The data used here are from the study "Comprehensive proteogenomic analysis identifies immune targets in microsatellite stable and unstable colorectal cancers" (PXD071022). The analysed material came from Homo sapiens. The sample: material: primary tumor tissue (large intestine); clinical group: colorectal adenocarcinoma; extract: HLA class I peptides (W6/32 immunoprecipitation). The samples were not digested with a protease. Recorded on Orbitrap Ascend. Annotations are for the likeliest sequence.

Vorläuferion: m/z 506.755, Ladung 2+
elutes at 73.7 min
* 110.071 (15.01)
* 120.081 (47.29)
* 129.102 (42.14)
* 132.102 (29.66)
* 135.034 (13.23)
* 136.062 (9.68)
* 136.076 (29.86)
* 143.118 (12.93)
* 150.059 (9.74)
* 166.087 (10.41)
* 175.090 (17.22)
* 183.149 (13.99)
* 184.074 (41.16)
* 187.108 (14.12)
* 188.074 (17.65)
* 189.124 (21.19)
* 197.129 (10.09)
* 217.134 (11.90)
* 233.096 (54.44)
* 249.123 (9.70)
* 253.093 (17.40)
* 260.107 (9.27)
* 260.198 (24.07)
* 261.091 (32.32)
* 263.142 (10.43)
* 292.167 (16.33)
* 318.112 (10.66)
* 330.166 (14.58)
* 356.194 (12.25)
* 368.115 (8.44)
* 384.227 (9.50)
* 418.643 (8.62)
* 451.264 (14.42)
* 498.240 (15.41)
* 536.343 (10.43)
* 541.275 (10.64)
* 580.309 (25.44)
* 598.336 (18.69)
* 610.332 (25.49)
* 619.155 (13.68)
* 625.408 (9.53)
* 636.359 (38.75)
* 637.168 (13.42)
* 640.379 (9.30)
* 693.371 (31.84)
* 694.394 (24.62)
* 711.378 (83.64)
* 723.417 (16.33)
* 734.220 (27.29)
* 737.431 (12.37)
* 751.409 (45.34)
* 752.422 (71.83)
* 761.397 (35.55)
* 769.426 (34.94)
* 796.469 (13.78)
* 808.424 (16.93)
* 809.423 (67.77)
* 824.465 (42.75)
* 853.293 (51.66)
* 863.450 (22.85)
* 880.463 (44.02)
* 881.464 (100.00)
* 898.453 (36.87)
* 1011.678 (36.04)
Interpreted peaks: {"y1+ +L": 132.102, "y2+ +K": 260.198, "y4+ +LY": 536.343, "y6+ +TD": 752.422, "y7+ +E": 881.464, "b2+ +ME": 261.091, "y7-H2O+": 863.450, "a2+": 233.096, "precursor-NH3++": 498.240, "TDL internal": 330.166, "imm. Y": 136.076}
Candidate: METDLYKL
Confidence: 99%
Calculated monoisotopic mass: 1011.4947 Da
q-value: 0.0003
Residues whose order the peaks leave open: T3-D4, L5-Y6